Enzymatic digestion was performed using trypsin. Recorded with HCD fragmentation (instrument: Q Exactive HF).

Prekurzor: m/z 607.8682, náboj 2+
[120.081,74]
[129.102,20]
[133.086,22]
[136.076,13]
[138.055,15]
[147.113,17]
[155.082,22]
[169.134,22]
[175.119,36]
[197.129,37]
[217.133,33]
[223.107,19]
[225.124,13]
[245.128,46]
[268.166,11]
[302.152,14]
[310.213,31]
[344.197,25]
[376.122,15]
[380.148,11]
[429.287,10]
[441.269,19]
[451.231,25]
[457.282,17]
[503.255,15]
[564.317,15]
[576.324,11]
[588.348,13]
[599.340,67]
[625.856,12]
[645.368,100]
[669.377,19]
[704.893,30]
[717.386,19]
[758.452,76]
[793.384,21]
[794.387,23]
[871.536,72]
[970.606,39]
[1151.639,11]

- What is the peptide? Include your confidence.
  1) FPVLLGGAALTR (0.99)

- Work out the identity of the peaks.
  120.081 = F immonium, 169.134 = internal-PV-CO, 175.119 = y1, 197.129 = internal-PV, 217.133 = a2, 245.128 = b2, 310.213 = internal-PVL, 344.197 = b3, 429.287 = a4, 457.282 = b4, 588.348 = y6, 645.368 = y7, 758.452 = y8, 871.536 = y9, 970.606 = y10

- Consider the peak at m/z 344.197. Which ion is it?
  The signal at m/z 344.197 corresponds to b3, namely the first 3 residues (FPV), charge 1+.